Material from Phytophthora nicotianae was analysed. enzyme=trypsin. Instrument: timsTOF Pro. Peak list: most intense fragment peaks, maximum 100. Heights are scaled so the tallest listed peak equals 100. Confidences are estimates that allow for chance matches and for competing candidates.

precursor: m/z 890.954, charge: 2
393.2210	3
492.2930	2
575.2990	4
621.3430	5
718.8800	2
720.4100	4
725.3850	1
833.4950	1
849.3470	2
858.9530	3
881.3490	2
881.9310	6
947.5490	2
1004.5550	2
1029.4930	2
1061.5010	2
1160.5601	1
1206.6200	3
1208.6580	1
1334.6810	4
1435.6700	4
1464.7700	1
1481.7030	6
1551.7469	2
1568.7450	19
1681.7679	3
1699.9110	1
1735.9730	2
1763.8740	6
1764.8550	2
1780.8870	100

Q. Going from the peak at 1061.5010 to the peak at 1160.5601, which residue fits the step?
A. A gap of 99.0591 fits valine (V), residue mass 99.0684.

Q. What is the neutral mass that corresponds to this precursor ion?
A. The m/z less the proton mass (1.00728), all multiplied by 2, is 1779.893 Da.

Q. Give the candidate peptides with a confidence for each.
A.
1) VISM(+15.99)QSDGNIVEVFAR (very high)

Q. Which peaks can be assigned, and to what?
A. 393.2210 = y3; 492.2930 = y4; 575.2990 = b5; 621.3430 = y5; 720.4100 = y6; 833.4950 = y7; 858.9530 = p-CH4SO++; 881.9310 = p-H2O++; 947.5490 = y8; 1004.5550 = y9; 1061.5010 = b10; 1160.5601 = b11; 1206.6200 = y11; 1334.6810 = y12; 1481.7030 = y13; 1551.7469 = y14-NH3; 1568.7450 = y14